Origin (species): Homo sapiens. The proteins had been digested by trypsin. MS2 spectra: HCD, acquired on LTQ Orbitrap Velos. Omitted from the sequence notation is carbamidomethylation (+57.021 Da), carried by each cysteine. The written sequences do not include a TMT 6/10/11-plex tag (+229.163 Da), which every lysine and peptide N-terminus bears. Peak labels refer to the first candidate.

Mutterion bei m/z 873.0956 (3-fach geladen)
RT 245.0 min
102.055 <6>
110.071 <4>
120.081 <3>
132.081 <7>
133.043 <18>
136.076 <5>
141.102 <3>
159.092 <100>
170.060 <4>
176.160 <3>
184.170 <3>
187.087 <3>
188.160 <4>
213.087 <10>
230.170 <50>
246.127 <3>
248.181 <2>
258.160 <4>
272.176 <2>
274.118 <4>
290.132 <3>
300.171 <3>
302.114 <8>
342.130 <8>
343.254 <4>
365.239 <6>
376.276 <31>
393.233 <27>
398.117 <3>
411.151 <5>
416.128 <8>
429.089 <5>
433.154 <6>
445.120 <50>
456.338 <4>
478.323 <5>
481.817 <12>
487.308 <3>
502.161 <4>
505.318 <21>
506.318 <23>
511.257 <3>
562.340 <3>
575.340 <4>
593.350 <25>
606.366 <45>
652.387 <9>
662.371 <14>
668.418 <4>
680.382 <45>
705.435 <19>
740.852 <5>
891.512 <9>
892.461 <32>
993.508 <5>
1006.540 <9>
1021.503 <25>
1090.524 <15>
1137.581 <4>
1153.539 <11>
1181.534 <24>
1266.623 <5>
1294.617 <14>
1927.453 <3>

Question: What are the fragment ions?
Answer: {"376.276": "y(1)+ +K", "505.318": "y(2)+ +E", "606.366": "y(3)+ +T", "705.435": "y(4)+ +V", "891.512": "y(5)+ +W", "1006.540": "y(6)+ +D", "1137.581": "y(7)+ +M", "393.233": "b(1)+ +Y", "506.318": "b(2)+ +I", "593.350": "b(3)+ +S", "680.382": "b(4)+ +S", "892.461": "b(6)+ +PD", "1021.503": "b(7)+ +E", "1181.534": "b(8)+ +C", "1294.617": "b(9)+ +L", "487.308": "y(2)-H2O+", "575.340": "b(3)-H2O+", "662.371": "b(4)-H2O+", "365.239": "a(1)+", "478.323": "a(2)+", "652.387": "a(4)+", "993.508": "a(7)+", "1153.539": "a(8)+", "1266.623": "a(9)+", "213.087": "int(PD)", "272.176": "int(LW-CO)", "274.118": "int(DW-CO)", "300.171": "int(LW)", "302.114": "int(DW)", "342.130": "int(PDE)", "433.154": "int(WMD)", "502.161": "int(PDEC)", "102.055": "imm. E", "133.043": "imm. C(cam)", "136.076": "imm. Y", "159.092": "imm. W", "230.170": "tag ion"}

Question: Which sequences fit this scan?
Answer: {"YISSPDECLWMDWVTEK": "99%"}

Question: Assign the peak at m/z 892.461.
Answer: The ion b(6)+ accounts for m/z 892.461: the first 6 residues (YISSPD), charge 1+.